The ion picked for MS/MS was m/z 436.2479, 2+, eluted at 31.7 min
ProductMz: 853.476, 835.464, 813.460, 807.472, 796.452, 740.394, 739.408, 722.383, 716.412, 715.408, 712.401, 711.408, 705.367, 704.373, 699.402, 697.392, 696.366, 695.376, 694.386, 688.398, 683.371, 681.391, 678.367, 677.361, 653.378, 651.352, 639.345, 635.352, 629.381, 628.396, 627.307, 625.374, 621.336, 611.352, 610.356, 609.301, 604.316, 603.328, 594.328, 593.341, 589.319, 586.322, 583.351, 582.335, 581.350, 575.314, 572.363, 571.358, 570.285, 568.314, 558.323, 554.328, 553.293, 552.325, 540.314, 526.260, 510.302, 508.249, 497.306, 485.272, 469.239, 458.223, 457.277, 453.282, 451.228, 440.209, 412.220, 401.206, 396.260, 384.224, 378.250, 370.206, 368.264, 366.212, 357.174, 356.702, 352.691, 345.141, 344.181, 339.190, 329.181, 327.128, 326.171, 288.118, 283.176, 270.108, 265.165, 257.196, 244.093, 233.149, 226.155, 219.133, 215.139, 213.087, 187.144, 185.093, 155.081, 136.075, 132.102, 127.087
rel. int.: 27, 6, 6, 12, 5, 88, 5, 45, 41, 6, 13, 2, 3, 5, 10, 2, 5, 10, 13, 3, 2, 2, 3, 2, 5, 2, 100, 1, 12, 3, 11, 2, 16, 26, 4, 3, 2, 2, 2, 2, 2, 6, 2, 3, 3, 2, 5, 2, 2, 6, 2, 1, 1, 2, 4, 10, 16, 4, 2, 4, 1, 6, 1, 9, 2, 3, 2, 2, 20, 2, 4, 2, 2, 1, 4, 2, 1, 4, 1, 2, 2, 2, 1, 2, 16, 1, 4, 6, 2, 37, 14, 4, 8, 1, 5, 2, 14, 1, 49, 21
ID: GPKIGGETL, firm
Calculated monoisotopic mass: 870.4811 Da
Precursor error: +0.2 ppm
Explained intensity: 64%
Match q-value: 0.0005
From protein: Protein MCM10 homolog (MCM10, Q7L590)
Protein's organism: Homo sapiens
Peak labels: 127.09 = a2+, 132.10 = y1+, 155.08 = b2+, 215.14 = y2-H2O+, 226.16 = internal PK, 233.15 = y2+, 244.09 = internal GGE, 265.17 = b3-H2O+, 270.11 = internal GET-H2O, 283.18 = b3+, 288.12 = internal GET, 344.18 = y3-H2O+, 345.14 = internal GGET, 357.17 = internal IGGE, 368.26 = a4+, 378.25 = b4-H2O+, 396.26 = b4+, 401.21 = y4-H2O+, 453.28 = b5+, 458.22 = y5-H2O+, 510.30 = b6+, 589.32 = y6+, 611.35 = a7+, 621.34 = b7-H2O+, 639.35 = b7+, 699.40 = y7-H2O+, 712.40 = a8+, 722.38 = b8-H2O+, 740.39 = b8+, 796.45 = y8-H2O+

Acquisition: The origin of the sample is Homo sapiens. No digest: the peptides were measured without adding a protease. Tandem mass spectra were obtained on Q Exactive.